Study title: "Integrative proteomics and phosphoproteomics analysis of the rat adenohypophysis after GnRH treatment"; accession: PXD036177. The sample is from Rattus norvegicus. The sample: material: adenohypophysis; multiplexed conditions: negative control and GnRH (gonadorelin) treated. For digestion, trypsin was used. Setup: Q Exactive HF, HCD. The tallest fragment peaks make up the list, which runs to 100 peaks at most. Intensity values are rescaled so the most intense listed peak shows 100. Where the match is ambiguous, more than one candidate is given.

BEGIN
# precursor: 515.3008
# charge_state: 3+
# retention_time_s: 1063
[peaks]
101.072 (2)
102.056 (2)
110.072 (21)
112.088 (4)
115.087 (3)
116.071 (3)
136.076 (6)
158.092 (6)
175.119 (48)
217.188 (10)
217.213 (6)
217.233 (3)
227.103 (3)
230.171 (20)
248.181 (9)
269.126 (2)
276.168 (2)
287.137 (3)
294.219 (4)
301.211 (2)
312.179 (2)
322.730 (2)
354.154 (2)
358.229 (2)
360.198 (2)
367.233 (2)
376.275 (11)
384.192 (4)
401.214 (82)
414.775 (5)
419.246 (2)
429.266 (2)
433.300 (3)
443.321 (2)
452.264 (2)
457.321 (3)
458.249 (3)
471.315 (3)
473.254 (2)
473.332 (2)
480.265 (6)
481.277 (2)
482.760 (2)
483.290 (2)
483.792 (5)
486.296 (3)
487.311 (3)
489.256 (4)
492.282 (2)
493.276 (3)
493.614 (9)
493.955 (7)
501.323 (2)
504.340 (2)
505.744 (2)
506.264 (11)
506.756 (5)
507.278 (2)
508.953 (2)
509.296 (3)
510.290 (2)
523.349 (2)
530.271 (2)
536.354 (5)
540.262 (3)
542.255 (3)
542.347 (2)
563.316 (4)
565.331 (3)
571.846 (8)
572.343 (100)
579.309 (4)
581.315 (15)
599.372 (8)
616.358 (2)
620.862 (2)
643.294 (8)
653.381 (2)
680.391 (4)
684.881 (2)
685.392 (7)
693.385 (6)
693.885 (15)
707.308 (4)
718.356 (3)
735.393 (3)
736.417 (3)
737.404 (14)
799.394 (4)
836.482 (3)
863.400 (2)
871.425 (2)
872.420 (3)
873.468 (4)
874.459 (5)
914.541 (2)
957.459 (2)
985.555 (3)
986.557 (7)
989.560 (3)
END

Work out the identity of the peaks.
{"y(1)": 175.119, "y(3)": 401.214, "y(9)": 957.459, "b(1)²⁺": 294.219, "b(2)²⁺": 322.730, "b(4)²⁺": 414.775, "b(5)²⁺": 471.315, "b(7)²⁺": 572.343, "b(8)²⁺": 620.862, "b(9)²⁺": 685.392, "y(1)-NH3": 158.092, "y(2)-NH3": 287.137, "y(3)-NH3": 384.192, "precursor-H2O³⁺": 509.296, "internal-PE": 227.103, "imm E": 102.056, "imm R-NH3": 112.088, "whole tag": 230.171}

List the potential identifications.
{"(tmt)-K(tmt)GPSISDPER": "firm"}

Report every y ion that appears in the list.
y1, y3 and y9.